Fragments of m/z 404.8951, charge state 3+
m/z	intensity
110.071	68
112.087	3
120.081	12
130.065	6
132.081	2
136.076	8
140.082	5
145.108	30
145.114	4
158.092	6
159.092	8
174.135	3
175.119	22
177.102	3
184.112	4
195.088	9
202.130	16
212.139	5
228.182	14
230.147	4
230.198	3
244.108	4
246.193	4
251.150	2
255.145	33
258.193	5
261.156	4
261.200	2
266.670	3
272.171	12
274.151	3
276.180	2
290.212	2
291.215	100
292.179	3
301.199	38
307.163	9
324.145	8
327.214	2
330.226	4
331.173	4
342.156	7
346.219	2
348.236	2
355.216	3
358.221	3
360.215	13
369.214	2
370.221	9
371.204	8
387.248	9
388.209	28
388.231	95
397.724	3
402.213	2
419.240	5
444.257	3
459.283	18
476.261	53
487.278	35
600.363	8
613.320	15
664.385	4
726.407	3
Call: (itraq4)-GWVLHGFPR
How sure: 0.99
PTMs: an iTRAQ 4-plex tag on the N-terminus
Formula: C56[13C]3H85N16[15N]O11
Monoisotopic mass: 1211.6685 Da
Bond coverage: 8 of 8
Protein: Adenylate kinase 8 (Ak8, Q32M07)
Precursor neutral mass: 1211.663 Da
Peak labels: 110.071 = imm. H, 112.087 = imm. R-NH3, 120.081 = imm. F, 145.108 = intact tag, 158.092 = y_1-NH3, 159.092 = imm. W, 174.135 = a_1, 175.119 = y_1, 195.088 = int(HG), 202.130 = b_1, 251.150 = int(LH), 255.145 = y_2-NH3, 272.171 = y_2, 307.163 = y_5²⁺, 342.156 = int(HGF), 360.215 = a_2, 369.214 = b_5²⁺, 388.209 = b_2, 397.724 = b_6²⁺, 402.213 = y_3-NH3, 419.240 = y_3, 459.283 = a_3, 476.261 = y_4, 487.278 = b_3, 600.363 = b_4, 613.320 = y_5, 726.407 = y_6

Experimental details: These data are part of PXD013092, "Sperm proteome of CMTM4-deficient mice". Material from Mus musculus was analysed. Sample conditions: material: sperm; itraq mix: Cmtm4 knockout and wild type. The protease used was trypsin. For these measurements the instrument was Q Exactive.